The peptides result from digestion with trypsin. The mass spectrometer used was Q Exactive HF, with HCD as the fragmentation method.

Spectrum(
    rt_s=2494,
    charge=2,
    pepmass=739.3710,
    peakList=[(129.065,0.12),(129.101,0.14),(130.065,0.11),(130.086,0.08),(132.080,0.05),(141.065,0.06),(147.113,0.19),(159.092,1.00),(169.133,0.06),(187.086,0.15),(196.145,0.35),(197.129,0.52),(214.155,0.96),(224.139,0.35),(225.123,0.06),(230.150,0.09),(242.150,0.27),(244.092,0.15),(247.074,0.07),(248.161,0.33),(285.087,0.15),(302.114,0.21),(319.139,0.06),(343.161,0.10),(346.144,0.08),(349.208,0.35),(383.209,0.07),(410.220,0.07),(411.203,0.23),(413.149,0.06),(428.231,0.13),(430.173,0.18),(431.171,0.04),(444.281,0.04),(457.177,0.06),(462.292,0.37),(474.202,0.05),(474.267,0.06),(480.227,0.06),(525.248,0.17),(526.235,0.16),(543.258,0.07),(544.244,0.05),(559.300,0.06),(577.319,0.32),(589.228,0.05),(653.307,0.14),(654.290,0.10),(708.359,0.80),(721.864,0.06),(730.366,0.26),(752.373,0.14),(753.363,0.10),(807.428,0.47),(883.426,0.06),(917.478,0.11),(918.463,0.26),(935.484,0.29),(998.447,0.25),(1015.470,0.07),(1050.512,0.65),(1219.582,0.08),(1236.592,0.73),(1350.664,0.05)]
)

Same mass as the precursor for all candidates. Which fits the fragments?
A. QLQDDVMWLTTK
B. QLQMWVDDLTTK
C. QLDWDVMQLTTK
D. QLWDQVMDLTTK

Candidate D, QLWDQVMDLTTK. The b and y ion matches total 6 for A, 7 for B, 8 for C and 13 for D.

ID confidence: 0.99
Peaks accounted for: 159.09 -> imm(W) | 214.16 -> a2 | 708.36 -> y6 | 1236.59 -> y10 | 1050.51 -> y9 | 807.43 -> y7 | 462.29 -> y4 | 349.21 -> y3 | 224.14 -> b2-18 | 248.16 -> y2 | 577.32 -> y5 | 935.48 -> y8 | 242.15 -> b2 | 918.46 -> y8-17 | 730.37 -> precursor-18^2 | 998.45 -> b8-18 | 411.20 -> b3-17 | 302.11 -> int(WD) | 147.11 -> y1 | 430.17 -> int(WDQ) | 525.25 -> b4-18 | 526.24 -> b4-17 | 244.09 -> int(DQ) | 653.31 -> b5-18 | 129.10 -> y1-18 | 752.37 -> b6-18 | 428.23 -> b3 | 917.48 -> y8-18 | 343.16 -> int(DQV) | 654.29 -> b5-17 | 753.36 -> b6-17 | 230.15 -> y2-18 | 130.09 -> y1-17 | 346.14 -> int(VMD) | 543.26 -> b4 | 410.22 -> b3-18 | 247.07 -> int(MD) | 225.12 -> b2-17 | 474.20 -> int(DQVM) | 444.28 -> y4-18